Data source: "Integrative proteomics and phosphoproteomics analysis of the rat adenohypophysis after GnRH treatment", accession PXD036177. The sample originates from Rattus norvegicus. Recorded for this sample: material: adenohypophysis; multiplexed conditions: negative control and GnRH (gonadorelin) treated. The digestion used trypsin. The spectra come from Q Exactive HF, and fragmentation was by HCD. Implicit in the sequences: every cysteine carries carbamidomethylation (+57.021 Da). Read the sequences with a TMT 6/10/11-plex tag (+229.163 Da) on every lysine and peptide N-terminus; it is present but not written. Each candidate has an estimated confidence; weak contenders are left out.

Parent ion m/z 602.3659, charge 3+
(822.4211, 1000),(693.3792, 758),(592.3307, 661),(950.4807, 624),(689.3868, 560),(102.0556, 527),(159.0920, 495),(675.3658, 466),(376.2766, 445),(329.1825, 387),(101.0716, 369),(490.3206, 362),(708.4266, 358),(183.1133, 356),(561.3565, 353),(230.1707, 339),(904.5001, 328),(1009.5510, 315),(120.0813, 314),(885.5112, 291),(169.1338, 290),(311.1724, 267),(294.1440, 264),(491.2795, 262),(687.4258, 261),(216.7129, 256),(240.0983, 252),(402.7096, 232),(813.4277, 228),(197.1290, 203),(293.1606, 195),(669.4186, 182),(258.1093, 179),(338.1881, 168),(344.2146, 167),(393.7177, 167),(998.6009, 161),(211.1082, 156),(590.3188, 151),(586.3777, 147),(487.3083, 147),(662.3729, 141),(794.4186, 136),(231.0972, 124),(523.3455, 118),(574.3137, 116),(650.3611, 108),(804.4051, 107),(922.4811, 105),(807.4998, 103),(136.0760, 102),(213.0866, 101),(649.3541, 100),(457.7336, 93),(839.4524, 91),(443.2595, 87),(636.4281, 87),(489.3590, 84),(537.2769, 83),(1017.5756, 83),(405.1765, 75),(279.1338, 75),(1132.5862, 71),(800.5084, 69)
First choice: LSCVPVLVFANK
Est. probability: 0.99
Modifications: only the fixed ones | Elemental formula: C78[13C]8H143N17[15N]2O20S | Mass error: +4.0 ppm | Explained intensity: 22% | Taxon: Rattus norvegicus | Residues whose order the peaks leave open: L1-C3, P5-V6
Identified fragments:
y1+: 376.2766
y2+: 490.3206
y3+: 561.3565
y4+: 708.4266
y5+: 807.4998
b3+: 590.3188
b4+: 689.3868
b6+: 885.5112
b7+: 998.6009
imm(F): 120.0813
whole tag: 230.1707